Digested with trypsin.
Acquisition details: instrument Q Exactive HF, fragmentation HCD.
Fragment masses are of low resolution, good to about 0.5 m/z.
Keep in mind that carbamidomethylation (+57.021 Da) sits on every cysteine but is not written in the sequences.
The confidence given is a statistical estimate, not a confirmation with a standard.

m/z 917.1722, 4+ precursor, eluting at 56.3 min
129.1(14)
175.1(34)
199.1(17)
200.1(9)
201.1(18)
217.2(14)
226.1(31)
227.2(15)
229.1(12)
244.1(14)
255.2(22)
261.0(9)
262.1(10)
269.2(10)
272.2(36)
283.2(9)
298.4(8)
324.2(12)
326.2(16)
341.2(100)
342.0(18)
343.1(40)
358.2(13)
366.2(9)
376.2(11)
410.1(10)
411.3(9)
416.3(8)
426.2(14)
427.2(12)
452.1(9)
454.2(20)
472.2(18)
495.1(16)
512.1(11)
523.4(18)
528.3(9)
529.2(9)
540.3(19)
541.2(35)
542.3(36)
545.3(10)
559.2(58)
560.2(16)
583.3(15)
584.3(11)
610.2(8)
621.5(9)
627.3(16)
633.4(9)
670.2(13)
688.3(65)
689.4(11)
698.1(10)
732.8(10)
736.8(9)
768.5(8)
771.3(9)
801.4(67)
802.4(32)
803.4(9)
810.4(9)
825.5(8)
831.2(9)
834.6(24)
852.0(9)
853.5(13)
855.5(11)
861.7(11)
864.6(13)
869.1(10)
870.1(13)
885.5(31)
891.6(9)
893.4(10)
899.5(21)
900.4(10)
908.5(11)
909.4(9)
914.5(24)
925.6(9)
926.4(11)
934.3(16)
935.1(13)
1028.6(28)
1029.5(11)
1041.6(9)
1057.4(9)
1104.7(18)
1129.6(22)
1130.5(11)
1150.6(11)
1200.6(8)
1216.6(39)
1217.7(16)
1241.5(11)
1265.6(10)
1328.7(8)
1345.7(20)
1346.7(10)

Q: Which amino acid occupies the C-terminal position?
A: R = arginine.

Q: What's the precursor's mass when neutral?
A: The expression (m/z − 1.00728) × 4 evaluates to 3664.660 Da.

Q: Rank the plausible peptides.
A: GPGGNEDGPQKLDSEADAEPQDLESTNLLESEAPR
Estimated confidence: 0.99
Alternatives: nothing close

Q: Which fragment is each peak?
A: 175.1 y1; 269.2 b4; 272.2 y2; 326.2 y3-NH3; 343.1 y3; 454.2 y4-H2O; 472.2 y4; 495.1 b6-NH3; 512.1 b6; 542.3 y5-NH3; 559.2 y5; 560.2 y5 isotope; 610.2 b7-NH3; 627.3 b7; 633.4 b13²⁺; 688.3 y6; 689.4 y6 isotope; 801.4 y7; 802.4 y7 isotope; 825.5 b17-H2O²⁺; 834.6 b17²⁺; 870.1 b18²⁺; 914.5 y8; 925.6 b19-H2O²⁺; 934.3 b19²⁺; 1028.6 y9; 1029.5 y9 isotope; 1057.4 y19²⁺; 1104.7 b22²⁺; 1129.6 y10; 1130.5 y10 isotope; 1150.6 b12; 1216.6 y11; 1217.7 y11 isotope; 1265.6 b13; 1345.7 y12; 1346.7 y12 isotope

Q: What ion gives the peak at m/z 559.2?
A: Assignment for m/z 559.2: y5, i.e. the last 5 residues (SEAPR), charge 1+.

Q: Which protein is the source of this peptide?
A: E3 ubiquitin-protein ligase TRIM47 (TRIM47, Q96LD4), residues 386 to 420.